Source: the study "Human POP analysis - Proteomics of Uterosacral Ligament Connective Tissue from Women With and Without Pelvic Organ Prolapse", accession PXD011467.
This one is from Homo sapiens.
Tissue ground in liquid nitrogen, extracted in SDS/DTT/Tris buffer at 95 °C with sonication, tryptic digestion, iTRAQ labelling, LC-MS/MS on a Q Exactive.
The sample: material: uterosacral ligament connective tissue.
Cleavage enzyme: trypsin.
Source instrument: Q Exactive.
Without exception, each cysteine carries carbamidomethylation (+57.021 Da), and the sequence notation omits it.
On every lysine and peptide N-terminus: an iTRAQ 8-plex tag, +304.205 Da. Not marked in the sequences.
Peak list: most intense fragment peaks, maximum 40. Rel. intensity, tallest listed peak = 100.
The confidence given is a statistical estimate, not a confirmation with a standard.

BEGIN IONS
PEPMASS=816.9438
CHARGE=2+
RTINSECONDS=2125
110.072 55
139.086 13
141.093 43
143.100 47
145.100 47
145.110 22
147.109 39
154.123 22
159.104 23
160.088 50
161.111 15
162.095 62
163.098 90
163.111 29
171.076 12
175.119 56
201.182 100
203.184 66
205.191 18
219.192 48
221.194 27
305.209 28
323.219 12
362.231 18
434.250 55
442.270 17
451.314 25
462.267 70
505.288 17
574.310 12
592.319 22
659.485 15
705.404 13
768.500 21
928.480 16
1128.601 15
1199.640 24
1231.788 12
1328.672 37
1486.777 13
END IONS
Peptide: EASILTHDSSIR (99%)
Formula: C62[13C]7H117N20[15N]O24
Mass error: -3.4 ppm
Share of listed intensity explained: 29%
Bond coverage: 6 of 11
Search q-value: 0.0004
From protein: Fibrinogen gamma chain (FGG, P02679)
Organism: Homo sapiens
Stretches of unproven order: L5-D8, S9-I11
Annotation: 462.267 y4 | 175.119 y1 | 434.250 b1 | 110.072 imm H | 305.209 intact tag | 1199.640 y11 | 592.319 b3 | 505.288 b2 | 928.480 y8 | 1128.601 y10 | 705.404 b4 | 574.310 b3-H2O